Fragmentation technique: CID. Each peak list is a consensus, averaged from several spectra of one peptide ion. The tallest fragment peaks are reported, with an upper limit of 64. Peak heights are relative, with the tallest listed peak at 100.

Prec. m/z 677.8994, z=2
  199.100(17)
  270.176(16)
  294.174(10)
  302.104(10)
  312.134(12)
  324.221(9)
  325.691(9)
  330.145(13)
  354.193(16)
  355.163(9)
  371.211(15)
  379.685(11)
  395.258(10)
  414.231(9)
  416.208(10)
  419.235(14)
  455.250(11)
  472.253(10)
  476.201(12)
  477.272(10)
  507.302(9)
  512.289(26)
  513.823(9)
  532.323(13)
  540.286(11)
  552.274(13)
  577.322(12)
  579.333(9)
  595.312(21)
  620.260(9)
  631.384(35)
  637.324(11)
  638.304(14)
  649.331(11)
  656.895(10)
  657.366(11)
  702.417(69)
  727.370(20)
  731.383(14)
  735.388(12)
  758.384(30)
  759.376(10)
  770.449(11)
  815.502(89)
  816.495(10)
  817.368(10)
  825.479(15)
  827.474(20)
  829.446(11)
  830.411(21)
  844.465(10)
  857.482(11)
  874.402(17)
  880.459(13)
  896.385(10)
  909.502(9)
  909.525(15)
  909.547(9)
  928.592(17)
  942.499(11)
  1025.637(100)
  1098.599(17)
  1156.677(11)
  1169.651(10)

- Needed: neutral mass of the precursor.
  The neutral mass is 1353.784 Da, from (m/z − 1.00728) × 2.

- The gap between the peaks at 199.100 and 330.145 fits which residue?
  The spacing of 131.045 matches methionine (M), whose residue mass is 131.040.

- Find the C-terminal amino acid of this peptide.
  Arginine, i.e. R.

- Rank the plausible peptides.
  PTMPILAVIFPR (confident, 99%)

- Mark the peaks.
  b2 at 199.100, b3-H2O at 312.134, int(PIL) at 324.221, b3 at 330.145, int(PILA) at 395.258, y3 at 419.235, a5 at 512.289, y4 at 532.323, b5 at 540.286, y5 at 631.384, y6 at 702.417, y7 at 815.502, y7 iso1 at 816.495, y8 at 928.592, y9 at 1025.637, y10 at 1156.677

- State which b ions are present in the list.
  b2, b3 and b5.

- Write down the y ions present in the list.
  y3, y4, y5, y6, y7, y8, y9 and y10.